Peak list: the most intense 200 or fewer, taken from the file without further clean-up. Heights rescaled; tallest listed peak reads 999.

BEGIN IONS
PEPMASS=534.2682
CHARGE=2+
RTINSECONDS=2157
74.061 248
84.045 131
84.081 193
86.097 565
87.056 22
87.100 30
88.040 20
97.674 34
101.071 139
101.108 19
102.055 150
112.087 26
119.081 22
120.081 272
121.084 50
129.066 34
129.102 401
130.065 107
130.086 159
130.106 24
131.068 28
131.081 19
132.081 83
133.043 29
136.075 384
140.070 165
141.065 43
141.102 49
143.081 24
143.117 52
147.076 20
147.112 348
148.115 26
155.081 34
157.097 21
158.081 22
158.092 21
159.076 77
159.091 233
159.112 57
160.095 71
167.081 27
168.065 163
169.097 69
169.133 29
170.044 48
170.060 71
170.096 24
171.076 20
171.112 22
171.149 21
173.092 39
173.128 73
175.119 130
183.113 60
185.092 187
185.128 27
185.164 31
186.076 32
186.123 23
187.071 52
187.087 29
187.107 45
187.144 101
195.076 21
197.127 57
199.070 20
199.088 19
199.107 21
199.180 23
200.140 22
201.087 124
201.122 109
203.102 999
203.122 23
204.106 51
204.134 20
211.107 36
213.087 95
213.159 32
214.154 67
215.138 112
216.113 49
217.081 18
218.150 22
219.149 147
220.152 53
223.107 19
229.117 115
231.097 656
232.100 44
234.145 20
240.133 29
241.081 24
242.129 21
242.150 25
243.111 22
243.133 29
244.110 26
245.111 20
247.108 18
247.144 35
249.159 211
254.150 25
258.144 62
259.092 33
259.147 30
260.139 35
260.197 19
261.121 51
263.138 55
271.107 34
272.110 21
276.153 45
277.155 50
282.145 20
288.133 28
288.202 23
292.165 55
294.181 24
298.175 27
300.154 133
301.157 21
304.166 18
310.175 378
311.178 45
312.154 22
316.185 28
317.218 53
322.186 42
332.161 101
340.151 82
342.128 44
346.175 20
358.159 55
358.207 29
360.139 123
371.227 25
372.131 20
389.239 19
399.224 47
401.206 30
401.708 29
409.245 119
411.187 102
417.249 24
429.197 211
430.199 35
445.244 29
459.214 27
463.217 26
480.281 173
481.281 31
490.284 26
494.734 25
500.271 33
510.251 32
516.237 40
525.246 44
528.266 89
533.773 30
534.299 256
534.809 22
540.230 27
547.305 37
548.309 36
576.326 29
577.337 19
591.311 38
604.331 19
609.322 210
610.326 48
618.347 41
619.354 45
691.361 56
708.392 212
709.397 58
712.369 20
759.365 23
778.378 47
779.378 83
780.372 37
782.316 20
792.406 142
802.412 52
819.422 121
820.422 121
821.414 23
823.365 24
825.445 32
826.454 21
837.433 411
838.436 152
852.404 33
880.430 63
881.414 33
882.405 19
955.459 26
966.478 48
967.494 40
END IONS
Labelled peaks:
147.112	y(1)
310.175	y(2)
409.245	y(3)
480.281	y(4)
609.322	y(5)
708.392	y(6)
837.433	y(7)
966.478	y(8)
231.097	b(2)
360.139	b(3)
129.102	y(1)-H2O
130.086	y(1)-NH3
292.165	y(2)-H2O
691.361	y(6)-NH3
819.422	y(7)-H2O
213.087	b(2)-H2O
342.128	b(3)-H2O
74.061	a(1)
203.102	a(2)
143.117	AV-CO internal
171.112	AV internal
173.092	Q[+0.9840]A-CO internal
201.087	Q[+0.9840]A internal
201.122	EV-CO internal
211.107	EV-H2O internal
229.117	EV internal
241.081	EE-H2O internal
259.092	EE internal
263.138	VY internal
300.154	VQ[+0.9840]A internal
340.151	EEV-H2O internal
358.159	EEV internal
399.224	VQ[+0.9840]AV internal
429.197	EVQ[+0.9840]A internal
463.217	Q[+0.9840]AVY internal
84.045	immonium E-H2O
84.081	immonium K-NH3
101.108	immonium K
102.055	immonium E
136.075	immonium Y
130.106	y(1)-H2O isotope
148.115	y(1) isotope
204.106	a(2) isotope
232.100	b(2) isotope
301.157	VQ[+0.9840]A internal isotope
311.178	y(2) isotope
430.199	EVQ[+0.9840]A internal isotope
481.281	y(4) isotope
610.326	y(5) isotope
709.397	y(6) isotope
820.422	y(7)-H2O isotope
838.436	y(7) isotope
Ranking:
* TEEVQ[+0.9840]AVYK - secure, 99%
Calculated mass: 1066.5183 Da
Precursor error: +3.4 ppm
Explained intensity: 50%
Backbone bonds with an ion: 8 of 8
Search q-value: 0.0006
Observed mass: 1066.522 Da

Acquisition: The digest was prepared with trypsin. Data were collected with HCD fragmentation on Q Exactive Plus.